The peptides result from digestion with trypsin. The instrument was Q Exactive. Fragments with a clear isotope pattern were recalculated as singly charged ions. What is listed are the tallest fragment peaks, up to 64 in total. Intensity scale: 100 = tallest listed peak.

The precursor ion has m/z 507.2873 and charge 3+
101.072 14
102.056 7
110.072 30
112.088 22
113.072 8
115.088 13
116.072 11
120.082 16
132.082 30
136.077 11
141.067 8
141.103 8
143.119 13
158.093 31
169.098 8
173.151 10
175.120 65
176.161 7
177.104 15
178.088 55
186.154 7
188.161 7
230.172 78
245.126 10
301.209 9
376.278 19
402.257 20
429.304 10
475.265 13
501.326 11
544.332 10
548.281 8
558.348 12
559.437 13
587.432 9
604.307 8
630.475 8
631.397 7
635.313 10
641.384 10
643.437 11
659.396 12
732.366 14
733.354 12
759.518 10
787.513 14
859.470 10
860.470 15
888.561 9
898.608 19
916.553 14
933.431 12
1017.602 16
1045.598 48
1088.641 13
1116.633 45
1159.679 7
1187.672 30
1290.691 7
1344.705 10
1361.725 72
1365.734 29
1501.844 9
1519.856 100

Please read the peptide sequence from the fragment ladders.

Precursor at m/z 507.2873 and 3+, hence neutral mass 1518.840 Da.

y series from the C-terminal end, starting value H2O + H+ (19.018):
y1 175.120: +156.102 = R
y ion 475.265: +300.145 = a gap, left open
y ion 604.307: +129.042 = E
y ion 733.354: +129.047 = E
y ion 933.431: +200.077 = perhaps A + E (order unknown)
Delta mass, final y ion to intact peptide (MH+): 586.42 = K(+229.16) with the terminal +229.16

b ladder (N-terminus first), start = proton (1.007):
b1 587.432: +586.425 = K(+229.16) with the terminal +229.16
b3 787.513: +200.081 = perhaps A + E (order unknown)
b4 916.553: +129.040 = E
b5 1045.598: +129.045 = E
b6 1116.633: +71.035 = A
b7 1187.672: +71.039 = A
From the last b ion to the whole peptide (MH+, less water): 314.16 = a gap, left open

Joining the ladders at b 1187.672 and y 175.120: 158.06 = perhaps A + S, or G + T (order unknown)

That gives [TMT6plex]-K[TMT6plex]<200.081>EEAA<158.06>R; these steps do not settle the rest.

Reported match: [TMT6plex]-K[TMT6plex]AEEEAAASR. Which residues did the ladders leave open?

AE accounts for the 200.081 gap (calc. 200.080).
AS accounts for the 158.06 gap (calc. 158.069).
Its calculated mass is 1518.841 Da, and the precursor gives 1518.840.

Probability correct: 0.99
Marked peaks:
| m/z | ion |
|---|---|
| 102.056 | imm. E |
| 112.088 | imm. R-NH3 |
| 158.093 | y(1)-NH3 |
| 175.120 | y(1) |
| 230.172 | intact tag |
| 245.126 | y(2)-NH3 |
| 475.265 | y(5) |
| 559.437 | a(1) |
| 587.432 | b(1) |
| 604.307 | y(6) |
| 630.475 | a(2) |
| 733.354 | y(7) |
| 759.518 | a(3) |
| 787.513 | b(3) |
| 888.561 | a(4) |
| 916.553 | b(4) |
| 933.431 | y(9) |
| 1017.602 | a(5) |
| 1045.598 | b(5) |
| 1088.641 | a(6) |
| 1116.633 | b(6) |
| 1159.679 | a(7) |
| 1187.672 | b(7) |
| 1519.856 | parent |